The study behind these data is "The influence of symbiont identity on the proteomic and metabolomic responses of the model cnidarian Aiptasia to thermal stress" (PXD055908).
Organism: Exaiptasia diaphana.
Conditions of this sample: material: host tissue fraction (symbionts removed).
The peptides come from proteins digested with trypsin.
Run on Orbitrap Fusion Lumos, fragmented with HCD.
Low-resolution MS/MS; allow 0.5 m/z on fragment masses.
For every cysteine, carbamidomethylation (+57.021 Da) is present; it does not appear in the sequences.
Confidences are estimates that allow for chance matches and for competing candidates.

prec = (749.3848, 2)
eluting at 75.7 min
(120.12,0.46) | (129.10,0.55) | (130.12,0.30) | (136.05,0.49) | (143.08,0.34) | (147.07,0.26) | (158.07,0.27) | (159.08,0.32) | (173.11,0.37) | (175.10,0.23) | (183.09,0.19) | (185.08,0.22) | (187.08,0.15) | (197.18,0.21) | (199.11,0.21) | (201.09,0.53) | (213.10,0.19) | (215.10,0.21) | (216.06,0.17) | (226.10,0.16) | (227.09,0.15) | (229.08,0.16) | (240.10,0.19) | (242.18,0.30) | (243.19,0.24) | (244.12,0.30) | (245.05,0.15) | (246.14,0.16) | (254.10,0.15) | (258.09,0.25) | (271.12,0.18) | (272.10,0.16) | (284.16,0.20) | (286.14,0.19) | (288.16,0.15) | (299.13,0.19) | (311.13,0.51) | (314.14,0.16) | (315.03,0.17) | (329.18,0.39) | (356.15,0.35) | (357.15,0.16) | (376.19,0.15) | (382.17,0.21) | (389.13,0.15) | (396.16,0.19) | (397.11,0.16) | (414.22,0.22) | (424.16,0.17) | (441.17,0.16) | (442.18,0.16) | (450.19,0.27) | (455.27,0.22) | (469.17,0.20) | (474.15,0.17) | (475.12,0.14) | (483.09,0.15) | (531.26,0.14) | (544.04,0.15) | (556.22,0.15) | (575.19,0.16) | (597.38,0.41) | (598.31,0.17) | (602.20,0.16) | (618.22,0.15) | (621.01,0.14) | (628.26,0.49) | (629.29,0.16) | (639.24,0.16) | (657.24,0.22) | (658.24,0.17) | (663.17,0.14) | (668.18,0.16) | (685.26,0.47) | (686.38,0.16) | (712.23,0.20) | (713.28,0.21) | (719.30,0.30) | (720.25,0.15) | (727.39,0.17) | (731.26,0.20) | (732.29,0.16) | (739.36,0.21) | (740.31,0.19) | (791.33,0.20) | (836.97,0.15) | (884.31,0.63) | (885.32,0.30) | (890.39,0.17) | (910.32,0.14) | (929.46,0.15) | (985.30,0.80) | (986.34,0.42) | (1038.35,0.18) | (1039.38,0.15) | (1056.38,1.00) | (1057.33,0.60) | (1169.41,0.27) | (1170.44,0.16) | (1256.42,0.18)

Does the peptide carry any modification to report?
None.

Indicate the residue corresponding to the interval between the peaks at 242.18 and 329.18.
gap=87.00; residue=serine (S); residue mass=87.03

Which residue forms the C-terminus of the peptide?
The residue is lysine (K).

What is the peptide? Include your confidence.
AGLSLATGDDFGFVK [very strong, 99%]

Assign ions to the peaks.
120.12,F immonium
129.10,b2 or y1-H2O
147.07,y1
229.08,y2-NH3
242.18,b3
246.14,y2
311.13,b4-H2O
329.18,b4
376.19,y3-NH3
414.22,a5 or y7(2+)
424.16,b5-H2O
450.19,y4
597.38,y5
598.31,y5 isotope
685.26,y13(2+)
712.23,y6
884.31,y8
885.32,y8 isotope
985.30,y9
986.34,y9 isotope
1056.38,y10
1057.33,y10 isotope
1169.41,y11
1170.44,y11 isotope
1256.42,y12

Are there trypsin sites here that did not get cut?
No missed sites.

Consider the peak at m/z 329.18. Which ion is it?
It is b4 at m/z 329.18: the first 4 residues (AGLS), charge 1+.